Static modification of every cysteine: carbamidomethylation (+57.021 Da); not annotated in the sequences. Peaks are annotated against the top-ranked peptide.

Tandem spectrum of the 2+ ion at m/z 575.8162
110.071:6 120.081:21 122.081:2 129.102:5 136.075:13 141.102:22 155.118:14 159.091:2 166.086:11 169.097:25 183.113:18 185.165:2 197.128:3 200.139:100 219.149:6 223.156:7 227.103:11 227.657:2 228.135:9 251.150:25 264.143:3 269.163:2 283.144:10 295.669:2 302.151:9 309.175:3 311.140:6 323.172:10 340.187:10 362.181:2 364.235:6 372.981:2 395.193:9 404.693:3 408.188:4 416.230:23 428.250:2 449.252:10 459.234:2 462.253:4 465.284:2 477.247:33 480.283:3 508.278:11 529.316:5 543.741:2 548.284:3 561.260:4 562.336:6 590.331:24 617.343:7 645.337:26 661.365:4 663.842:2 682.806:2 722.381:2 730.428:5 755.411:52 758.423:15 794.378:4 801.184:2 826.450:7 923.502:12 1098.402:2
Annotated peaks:
110.071  imm H
120.081  imm F
166.086  y1
200.139  a2
228.135  b2
340.187  internal-PEI
364.235  internal-IHI
395.193  internal-PAPE
416.230  y3
462.253  y8^2+
477.247  internal-PEIH
508.278  internal-PAPEI
529.316  y4
590.331  internal-PEIHI
645.337  internal-PAPEIH
755.411  y6
826.450  y7
923.502  y8
Sequence: NIPAPEIHIF (confidence 0.99)
PTMs: none
Precursor error: -0.3 ppm
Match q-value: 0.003
Protein match: D-aspartate oxidase 3 (ddo-3, O01739)
Organism: Caenorhabditis elegans
Stretches of unproven order: N1-I2, P5-E6, H8-I9

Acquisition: The sample analysed here came from Caenorhabditis elegans. Sample conditions: strain: syp-4::ha(ie29); gfp::cosa-1(meIs8); genotype: HA-tagged SYP-4, GFP-tagged COSA-1; material: meiotic nuclei from germline; time: young adult (48 hours after L1); medium: peptone-enriched nematode growth medium with E. coli OP50; treatment: bait: anti-HA antibody (SYP-4::HA); extract: anti-HA immunoprecipitation, in-gel digestion. The peptides come from proteins digested with chymotrypsin.